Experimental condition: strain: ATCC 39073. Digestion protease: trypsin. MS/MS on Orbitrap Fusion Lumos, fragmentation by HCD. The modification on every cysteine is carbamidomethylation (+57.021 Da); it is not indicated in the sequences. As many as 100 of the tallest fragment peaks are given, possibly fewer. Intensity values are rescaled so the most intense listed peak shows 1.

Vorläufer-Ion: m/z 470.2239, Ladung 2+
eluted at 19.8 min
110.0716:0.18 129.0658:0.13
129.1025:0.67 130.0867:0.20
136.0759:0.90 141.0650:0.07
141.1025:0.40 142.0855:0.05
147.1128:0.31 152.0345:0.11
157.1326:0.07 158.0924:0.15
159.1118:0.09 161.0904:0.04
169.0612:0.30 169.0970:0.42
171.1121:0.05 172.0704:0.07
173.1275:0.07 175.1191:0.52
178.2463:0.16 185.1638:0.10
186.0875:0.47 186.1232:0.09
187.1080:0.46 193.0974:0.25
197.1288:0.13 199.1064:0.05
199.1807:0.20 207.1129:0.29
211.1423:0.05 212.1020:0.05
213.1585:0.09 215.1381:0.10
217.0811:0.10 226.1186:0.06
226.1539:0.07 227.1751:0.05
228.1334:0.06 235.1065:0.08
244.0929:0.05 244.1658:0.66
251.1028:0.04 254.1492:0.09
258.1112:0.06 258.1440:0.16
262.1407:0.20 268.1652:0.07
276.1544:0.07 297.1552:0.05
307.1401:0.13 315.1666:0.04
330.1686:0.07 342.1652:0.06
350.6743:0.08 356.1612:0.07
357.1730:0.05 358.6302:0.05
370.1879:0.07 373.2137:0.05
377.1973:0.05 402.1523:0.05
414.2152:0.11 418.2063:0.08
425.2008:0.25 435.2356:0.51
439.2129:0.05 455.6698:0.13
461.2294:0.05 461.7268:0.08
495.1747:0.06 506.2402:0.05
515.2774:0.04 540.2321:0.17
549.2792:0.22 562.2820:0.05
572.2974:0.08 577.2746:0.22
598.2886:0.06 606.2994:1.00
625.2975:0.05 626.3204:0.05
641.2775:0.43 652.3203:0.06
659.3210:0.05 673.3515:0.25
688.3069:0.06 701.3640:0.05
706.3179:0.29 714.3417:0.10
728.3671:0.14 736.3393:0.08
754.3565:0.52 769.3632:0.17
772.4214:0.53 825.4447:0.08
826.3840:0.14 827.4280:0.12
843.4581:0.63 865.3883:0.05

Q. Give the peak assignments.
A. 147.1128 is y1 +K | 262.1407 is y2 +D | 425.2008 is y3 +Y | 540.2321 is y4 +D | 641.2775 is y5 +T | 754.3565 is y6 +I | 186.0875 is b2 +GQ | 129.1025 is y1-H2O | 130.0867 is y1-NH3 | 736.3393 is y6-H2O | 865.3883 is y7-NH3 | 169.0612 is b2-NH3 | 158.0924 is a2 | 330.1686 is int ITD | 495.1747 is int TDYD | 136.0759 is Imm-Y

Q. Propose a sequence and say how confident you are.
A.
1. GQITDYDK | 99%

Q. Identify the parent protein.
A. DNA-directed RNA polymerase subunit alpha (rpoA, Q2RFS6), residues 184 to 191; the same sequence is also encoded elsewhere (other genes: 1).

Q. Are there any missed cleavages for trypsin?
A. None.